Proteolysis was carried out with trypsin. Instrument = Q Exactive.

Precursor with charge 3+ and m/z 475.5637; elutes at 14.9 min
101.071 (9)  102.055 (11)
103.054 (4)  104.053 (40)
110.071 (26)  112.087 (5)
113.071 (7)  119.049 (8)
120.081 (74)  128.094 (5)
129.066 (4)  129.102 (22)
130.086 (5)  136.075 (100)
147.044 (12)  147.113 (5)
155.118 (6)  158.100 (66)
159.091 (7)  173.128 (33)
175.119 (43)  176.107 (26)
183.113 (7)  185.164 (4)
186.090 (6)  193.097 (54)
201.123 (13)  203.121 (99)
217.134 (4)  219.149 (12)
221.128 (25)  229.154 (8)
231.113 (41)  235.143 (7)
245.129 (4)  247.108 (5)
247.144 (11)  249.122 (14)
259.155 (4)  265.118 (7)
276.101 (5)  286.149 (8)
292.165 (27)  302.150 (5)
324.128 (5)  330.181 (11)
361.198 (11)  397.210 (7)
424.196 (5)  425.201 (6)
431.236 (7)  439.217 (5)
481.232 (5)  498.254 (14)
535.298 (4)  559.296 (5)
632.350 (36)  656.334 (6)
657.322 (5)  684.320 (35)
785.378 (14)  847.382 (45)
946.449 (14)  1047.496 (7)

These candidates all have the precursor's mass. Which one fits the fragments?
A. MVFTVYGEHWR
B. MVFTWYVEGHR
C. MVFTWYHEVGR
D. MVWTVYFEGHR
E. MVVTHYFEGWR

(A)
Ion matches (b and y): 9 for A, 4 for B, 4 for C, 2 for D and 5 for E.

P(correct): 0.99
Assignments:
Imm-Y	136.08
a2	203.12
Imm-F	120.08
y6	847.38
y1	175.12
b2	231.11
Imm-M	104.05
y5	684.32
internal TV-CO	173.13
Imm-H	110.07
internal FT-CO	221.13
y7	946.45
internal FT	249.12
y3	498.25
internal TV	201.12
internal VF-CO	219.15
y2	361.20
internal VF	247.14
Imm-E	102.06
y8	1047.50
internal TV-H2O	183.11
Imm-W	159.09
y6(2+)	424.20
internal GEH	324.13
y3-NH3	481.23
Imm-R-NH3	112.09